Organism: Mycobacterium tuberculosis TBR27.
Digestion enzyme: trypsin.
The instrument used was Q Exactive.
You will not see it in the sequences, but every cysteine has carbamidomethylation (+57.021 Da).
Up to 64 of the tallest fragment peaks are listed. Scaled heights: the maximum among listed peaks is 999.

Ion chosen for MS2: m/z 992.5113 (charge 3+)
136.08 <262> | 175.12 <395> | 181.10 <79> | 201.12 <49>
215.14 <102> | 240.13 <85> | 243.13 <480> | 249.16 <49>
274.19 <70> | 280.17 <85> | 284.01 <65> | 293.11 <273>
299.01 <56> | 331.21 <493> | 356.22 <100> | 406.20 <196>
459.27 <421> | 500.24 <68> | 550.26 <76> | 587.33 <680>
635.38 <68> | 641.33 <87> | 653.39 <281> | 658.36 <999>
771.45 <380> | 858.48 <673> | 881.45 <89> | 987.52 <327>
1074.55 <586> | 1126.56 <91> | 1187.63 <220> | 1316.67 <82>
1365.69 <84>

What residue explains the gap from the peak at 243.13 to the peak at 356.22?
The peaks are 113.09 apart, matching leucine or isoleucine (L/I) with residue mass 113.08.

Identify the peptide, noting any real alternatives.
#1 LELPTVSDGVDLGSLYELSESLAQQGVR, 0.99

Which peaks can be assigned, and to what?
136.08: immonium Y, 175.12: y1, 201.12: int TV, 215.14: a2, 243.13: b2, 274.19: y2, 293.11: int YE, 331.21: y3, 356.22: b3, 406.20: int LYE, 459.27: y4, 500.24: int PTVSD, 587.33: y5, 635.38: b6-H2O, 641.33: y6-NH3, 653.39: b6, 658.36: y6, 771.45: y7, 858.48: y8, 987.52: y9, 1074.55: y10, 1126.56: b11, 1187.63: y11, 1316.67: y12, 1365.69: b14-H2O

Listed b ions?
b2, b3, b6 and b11.

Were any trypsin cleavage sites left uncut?
No site was missed.

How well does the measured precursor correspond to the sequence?
Computed m/z 992.5118, giving -0.5 ppm error.